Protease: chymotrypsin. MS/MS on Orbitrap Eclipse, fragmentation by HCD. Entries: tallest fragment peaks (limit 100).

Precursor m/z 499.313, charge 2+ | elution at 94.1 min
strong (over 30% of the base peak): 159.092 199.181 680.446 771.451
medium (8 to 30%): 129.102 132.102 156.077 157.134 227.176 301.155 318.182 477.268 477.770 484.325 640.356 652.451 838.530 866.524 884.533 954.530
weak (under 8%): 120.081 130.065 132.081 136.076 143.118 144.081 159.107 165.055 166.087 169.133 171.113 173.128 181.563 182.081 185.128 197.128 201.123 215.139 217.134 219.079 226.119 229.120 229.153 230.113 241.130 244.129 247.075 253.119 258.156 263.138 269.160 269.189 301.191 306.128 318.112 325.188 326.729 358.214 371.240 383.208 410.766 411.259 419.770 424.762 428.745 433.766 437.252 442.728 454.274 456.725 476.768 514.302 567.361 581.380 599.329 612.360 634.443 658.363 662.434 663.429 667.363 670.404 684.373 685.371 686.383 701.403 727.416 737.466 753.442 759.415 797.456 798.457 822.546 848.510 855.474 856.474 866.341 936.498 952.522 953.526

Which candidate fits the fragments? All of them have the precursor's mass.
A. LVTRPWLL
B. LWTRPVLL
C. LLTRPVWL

C, i.e. LLTRPVWL.

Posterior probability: 0.99
Assignments: 132.10: y(1), 159.09: imm W, 169.13: internal PV-CO, 197.13: internal PV, 199.18: a(2), 215.14: internal LT, 227.18: b(2), 258.16: internal TR, 318.18: y(2), 371.24: internal LTR, 383.21: internal PVW, 424.76: b(7)-H2O++, 433.77: b(7)++, 454.27: internal TRPV, 484.33: b(4), 514.30: y(4), 581.38: b(5), 652.45: a(6), 662.43: b(6)-H2O, 670.40: y(5), 680.45: b(6), 753.44: y(6)-H2O, 771.45: y(6), 838.53: a(7), 848.51: b(7)-H2O, 866.52: b(7), 884.53: y(7)